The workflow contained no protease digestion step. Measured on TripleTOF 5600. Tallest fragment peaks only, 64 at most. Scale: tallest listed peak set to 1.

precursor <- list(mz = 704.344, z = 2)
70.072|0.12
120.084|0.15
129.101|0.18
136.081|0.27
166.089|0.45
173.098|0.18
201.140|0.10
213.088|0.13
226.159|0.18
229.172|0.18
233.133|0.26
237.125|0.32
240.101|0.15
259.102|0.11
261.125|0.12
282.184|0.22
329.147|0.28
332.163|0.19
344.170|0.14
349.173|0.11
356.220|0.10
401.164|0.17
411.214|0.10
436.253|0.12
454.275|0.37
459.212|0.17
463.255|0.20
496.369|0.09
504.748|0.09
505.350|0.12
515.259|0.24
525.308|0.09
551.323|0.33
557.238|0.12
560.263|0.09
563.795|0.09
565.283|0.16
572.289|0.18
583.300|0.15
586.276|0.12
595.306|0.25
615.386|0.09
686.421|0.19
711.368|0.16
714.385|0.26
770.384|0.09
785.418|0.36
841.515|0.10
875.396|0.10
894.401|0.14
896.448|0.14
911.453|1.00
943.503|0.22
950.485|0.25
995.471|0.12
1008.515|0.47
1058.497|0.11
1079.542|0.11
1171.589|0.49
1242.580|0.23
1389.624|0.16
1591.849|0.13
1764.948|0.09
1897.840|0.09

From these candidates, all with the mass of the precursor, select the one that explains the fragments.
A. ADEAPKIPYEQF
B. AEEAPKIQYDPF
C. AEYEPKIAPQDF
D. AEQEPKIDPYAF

Best fit: D

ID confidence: firm, 99%
Peak labels:
166.089 → y1
237.125 → y2
950.485 → y8
1079.542 → y9
329.147 → b3
911.453 → b8
1008.515 → b9
504.748 → b9^2
586.276 → b10^2
1242.580 → b11
595.306 → y10-H2O^2
332.163 → int. PYA
551.323 → int. PKIDP
714.385 → int. PKIDPY